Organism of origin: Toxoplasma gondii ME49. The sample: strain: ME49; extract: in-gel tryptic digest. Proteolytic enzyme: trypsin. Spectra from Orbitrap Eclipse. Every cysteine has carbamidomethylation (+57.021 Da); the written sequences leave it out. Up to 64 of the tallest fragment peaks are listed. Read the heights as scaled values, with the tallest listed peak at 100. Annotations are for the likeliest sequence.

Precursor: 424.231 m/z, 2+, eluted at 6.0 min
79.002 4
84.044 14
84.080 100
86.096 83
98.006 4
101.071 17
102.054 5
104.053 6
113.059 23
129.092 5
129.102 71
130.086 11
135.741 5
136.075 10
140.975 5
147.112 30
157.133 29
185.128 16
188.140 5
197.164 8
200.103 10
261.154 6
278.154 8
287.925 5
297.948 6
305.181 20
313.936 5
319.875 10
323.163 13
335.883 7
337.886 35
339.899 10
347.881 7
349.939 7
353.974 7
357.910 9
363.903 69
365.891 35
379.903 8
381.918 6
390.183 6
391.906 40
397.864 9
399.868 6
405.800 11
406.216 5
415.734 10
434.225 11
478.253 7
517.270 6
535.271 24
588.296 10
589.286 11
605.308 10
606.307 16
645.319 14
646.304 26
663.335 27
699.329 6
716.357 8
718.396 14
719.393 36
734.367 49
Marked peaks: 84.044 is imm(E-H2O), 84.080 is imm(K-NH3), 86.096 is imm(L/I), 101.071 is imm(Q), 102.054 is imm(E), 129.102 is y1-H2O, 130.086 is y1-NH3, 147.112 is y1, 157.133 is a2, 185.128 is b2, 305.181 is y3, 323.163 is y6-H2O++, 434.225 is y4, 535.271 is y5, 645.319 is y6-H2O, 646.304 is y6-NH3, 663.335 is y6, 716.357 is y7-H2O, 734.367 is y7
Top hit: LAQTEGTK (99%)
Formula: C35H62N10O14; Calculated monoisotopic mass: 846.4447 Da; Explained intensity: 52%; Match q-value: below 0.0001; Organism: Toxoplasma gondii; Neutral mass: 846.447 Da; Residues whose order the peaks leave open: G6-T7